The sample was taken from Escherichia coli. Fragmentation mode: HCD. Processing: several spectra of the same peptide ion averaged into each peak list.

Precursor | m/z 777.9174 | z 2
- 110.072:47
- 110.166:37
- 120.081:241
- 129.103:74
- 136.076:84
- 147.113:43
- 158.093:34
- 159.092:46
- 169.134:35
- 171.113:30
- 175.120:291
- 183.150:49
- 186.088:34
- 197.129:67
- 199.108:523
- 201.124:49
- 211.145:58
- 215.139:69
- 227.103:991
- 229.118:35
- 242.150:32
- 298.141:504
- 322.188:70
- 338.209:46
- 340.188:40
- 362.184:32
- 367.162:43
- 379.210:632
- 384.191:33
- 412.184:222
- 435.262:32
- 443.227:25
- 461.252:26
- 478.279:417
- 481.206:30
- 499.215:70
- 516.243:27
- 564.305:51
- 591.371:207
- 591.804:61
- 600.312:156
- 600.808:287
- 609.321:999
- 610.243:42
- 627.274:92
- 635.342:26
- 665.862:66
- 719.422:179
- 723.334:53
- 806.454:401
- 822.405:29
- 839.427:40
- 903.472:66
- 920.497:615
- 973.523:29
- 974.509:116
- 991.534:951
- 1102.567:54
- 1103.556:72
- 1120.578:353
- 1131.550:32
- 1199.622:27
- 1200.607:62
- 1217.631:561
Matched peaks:
120.08 → imm F
158.09 → y1-NH3
175.12 → y1
183.15 → int. LP-CO
186.09 → int. AN
197.13 → a2
199.11 → int. PE-CO
211.15 → int. LP
227.10 → int. PE
242.15 → int. QI
298.14 → int. PEA
322.19 → y2
338.21 → b3
340.19 → int. LPE
362.18 → y3-NH3
379.21 → y3
412.18 → int. PEAN
435.26 → b4
443.23 → int. NSQI
461.25 → y4-NH3
478.28 → y4
499.22 → int. PEANS
564.31 → b5
600.31 → y11-H2O^2
600.81 → y11-NH3^2
609.32 → y11^2
627.27 → int. PEANSQ
635.34 → b6
665.86 → y12^2
719.42 → y6
806.45 → y7
903.47 → y8-NH3
920.50 → y8
973.52 → y9-H2O
974.51 → y9-NH3
991.53 → y9
1102.57 → y10-H2O
1103.56 → y10-NH3
1120.58 → y10
1199.62 → y11-H2O
1200.61 → y11-NH3
1217.63 → y11
Candidate: Q[Gln->pyro-Glu]ILPEANSQIVGFR, 99%
Molecular formula: C70H111N19O21
Share of listed intensity explained: 89%
Cleavages seen: 11 of 13
Protein: ADP-L-glycero-D-manno-heptose-6-epimerase (hldD, P67910)
Taxon: Escherichia coli